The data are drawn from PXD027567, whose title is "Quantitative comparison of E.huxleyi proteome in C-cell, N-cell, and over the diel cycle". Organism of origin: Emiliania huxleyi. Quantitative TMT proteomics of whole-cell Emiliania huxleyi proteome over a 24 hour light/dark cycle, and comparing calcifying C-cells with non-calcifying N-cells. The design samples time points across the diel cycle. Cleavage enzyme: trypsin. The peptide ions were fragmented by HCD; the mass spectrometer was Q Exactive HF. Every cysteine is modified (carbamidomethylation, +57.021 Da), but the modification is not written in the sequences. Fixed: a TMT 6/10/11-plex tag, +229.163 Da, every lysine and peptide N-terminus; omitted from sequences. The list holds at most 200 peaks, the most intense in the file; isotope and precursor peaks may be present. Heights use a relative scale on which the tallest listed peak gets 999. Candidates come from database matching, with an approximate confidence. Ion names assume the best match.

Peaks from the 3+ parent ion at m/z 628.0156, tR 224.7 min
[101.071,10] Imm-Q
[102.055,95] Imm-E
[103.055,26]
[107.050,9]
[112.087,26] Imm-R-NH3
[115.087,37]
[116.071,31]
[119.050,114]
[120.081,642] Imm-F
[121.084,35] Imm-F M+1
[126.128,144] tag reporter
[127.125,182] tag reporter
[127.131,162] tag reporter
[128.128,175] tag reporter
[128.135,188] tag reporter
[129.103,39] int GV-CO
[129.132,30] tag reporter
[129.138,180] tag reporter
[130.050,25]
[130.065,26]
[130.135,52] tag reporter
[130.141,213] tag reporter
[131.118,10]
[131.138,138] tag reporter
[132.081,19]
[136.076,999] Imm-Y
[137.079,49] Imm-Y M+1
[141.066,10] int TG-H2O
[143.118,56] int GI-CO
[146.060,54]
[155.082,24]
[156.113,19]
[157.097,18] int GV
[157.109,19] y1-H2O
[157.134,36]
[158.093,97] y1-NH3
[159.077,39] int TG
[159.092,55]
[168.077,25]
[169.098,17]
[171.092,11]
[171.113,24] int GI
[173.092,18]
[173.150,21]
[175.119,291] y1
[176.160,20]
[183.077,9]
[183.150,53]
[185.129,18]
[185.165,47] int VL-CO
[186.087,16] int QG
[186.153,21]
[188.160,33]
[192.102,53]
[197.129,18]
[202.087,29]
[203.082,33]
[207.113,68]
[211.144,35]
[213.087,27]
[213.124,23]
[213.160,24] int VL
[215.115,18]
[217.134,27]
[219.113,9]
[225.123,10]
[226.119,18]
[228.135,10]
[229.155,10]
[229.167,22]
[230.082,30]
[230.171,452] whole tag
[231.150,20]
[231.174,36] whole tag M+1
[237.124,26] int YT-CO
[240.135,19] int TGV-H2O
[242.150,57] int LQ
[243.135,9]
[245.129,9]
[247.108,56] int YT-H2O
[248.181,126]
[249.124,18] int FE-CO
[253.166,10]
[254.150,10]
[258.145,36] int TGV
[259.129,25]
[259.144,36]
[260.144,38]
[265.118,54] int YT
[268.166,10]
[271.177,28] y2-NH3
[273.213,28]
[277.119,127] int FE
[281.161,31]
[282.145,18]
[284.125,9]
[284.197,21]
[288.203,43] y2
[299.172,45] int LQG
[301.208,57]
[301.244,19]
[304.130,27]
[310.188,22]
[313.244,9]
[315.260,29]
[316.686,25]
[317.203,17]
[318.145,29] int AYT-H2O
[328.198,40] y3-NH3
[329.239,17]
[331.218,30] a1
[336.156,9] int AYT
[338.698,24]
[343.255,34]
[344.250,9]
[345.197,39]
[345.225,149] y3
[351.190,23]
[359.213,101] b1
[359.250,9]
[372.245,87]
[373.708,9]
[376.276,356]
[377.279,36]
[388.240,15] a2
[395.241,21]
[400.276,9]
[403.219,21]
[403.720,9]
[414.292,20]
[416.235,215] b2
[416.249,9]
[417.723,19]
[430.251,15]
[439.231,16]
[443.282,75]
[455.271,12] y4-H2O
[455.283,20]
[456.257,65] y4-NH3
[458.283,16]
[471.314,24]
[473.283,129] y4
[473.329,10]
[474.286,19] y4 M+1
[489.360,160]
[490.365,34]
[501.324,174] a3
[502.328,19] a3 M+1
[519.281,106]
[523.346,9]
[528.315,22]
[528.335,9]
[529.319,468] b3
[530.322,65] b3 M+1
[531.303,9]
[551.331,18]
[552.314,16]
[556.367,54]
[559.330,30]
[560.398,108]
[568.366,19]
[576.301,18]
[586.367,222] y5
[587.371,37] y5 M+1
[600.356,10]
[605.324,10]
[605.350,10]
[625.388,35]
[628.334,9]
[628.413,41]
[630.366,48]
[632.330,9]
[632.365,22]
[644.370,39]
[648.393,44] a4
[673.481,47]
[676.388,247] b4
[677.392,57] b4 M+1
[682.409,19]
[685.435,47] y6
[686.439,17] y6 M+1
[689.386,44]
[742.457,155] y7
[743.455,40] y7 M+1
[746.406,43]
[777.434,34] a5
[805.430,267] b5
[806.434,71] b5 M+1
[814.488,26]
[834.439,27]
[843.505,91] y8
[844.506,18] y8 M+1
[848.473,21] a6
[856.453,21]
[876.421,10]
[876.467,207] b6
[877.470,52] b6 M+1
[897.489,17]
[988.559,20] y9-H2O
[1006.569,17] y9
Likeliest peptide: EGIFEAYTGVLQGLR [99%]
Modified residues: only the fixed ones; Bond coverage: 14 of 14; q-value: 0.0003; Observed mass: 1881.025 Da; Stretches of unproven order: none